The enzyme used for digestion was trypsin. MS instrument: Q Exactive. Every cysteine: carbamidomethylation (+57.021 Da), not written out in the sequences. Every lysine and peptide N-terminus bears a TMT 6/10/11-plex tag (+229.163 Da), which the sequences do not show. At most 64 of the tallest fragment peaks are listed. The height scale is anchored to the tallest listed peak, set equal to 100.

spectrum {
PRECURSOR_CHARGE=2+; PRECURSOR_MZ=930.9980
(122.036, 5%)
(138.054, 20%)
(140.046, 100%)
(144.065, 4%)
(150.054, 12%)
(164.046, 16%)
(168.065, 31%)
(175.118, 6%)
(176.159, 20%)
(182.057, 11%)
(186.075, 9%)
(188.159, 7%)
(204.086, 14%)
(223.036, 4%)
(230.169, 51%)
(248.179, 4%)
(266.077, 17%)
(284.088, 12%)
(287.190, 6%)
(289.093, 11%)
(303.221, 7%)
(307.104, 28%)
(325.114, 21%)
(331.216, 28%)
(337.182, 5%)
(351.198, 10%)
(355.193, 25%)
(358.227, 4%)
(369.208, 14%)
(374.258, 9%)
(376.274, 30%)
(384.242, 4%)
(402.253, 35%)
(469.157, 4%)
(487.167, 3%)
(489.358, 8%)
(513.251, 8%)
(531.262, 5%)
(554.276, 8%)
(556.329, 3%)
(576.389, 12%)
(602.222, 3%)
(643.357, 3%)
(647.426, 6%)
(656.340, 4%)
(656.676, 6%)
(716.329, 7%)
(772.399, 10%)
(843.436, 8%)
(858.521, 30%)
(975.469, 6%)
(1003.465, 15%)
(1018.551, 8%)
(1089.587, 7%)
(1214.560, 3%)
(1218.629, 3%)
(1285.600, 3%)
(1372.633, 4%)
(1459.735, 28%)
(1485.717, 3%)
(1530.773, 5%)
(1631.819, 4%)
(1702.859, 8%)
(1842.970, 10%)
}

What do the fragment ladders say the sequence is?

The precursor at m/z 930.9980 with charge 2+ has a neutral mass of 1859.981 Da.

For the y series, read from the C-terminus and start from water plus a proton (19.018):
y1 376.274: +357.256 = K(+229.16)
y2 489.358: +113.084 = L/I
y3 576.389: +87.031 = S
y4 647.426: +71.037 = A
y6 858.521: +211.095 = a gap consistent with N + P
y7 1018.551: +160.030 = C(+57.02)
y8 1089.587: +71.036 = A
y9 1218.629: +129.042 = E
y? 1459.735: +241.106 = a stretch that the mass alone does not identify
y? 1530.773: +71.038 = A
Beyond the last y ion, up to the whole peptide (MH+): 330.22 = T with the terminal +229.16

Stepping through the b ions from the N-terminus, beginning from a proton (1.007):
b1 331.216: +330.209 = T with the terminal +229.16
b2 402.253: +71.037 = A
b4 556.329: +154.076 = a gap consistent with G + P
b5 643.357: +87.028 = S
b6 772.399: +129.042 = E
b7 843.436: +71.037 = A
b8 1003.465: +160.029 = C(+57.02)
b10 1214.560: +211.095 = a gap consistent with N + P
b11 1285.600: +71.040 = A
b12 1372.633: +87.033 = S
b13 1485.717: +113.084 = L/I
Gap from the last b ion to MH+ - H2O: 357.26 = K(+229.16)

Partial sequence: TA<154.076>SEAC<211.095>ASLK. I and L are not distinguished.

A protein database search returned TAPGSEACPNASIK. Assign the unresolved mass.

154.076 Da is PG, whose residues add up to 154.074.
211.095 Da is PN, whose residues add up to 211.096.
The peptide's calculated mass is 1859.982 Da.

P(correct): 99%
Fragment assignments:
| m/z | ion |
|---|---|
| 230.169 | tag ion |
| 303.221 | a1 |
| 331.216 | b1 |
| 374.258 | a2 |
| 376.274 | y1 |
| 384.242 | b2-H2O |
| 402.253 | b2 |
| 489.358 | y2 |
| 556.329 | b4 |
| 576.389 | y3 |
| 602.222 | internal PGSEAC |
| 643.357 | b5 |
| 647.426 | y4 |
| 772.399 | b6 |
| 843.436 | b7 |
| 858.521 | y6 |
| 975.469 | a8 |
| 1003.465 | b8 |
| 1018.551 | y7 |
| 1089.587 | y8 |
| 1214.560 | b10 |
| 1218.629 | y9 |
| 1285.600 | b11 |
| 1372.633 | b12 |
| 1459.735 | y12 |
| 1485.717 | b13 |
| 1530.773 | y13 |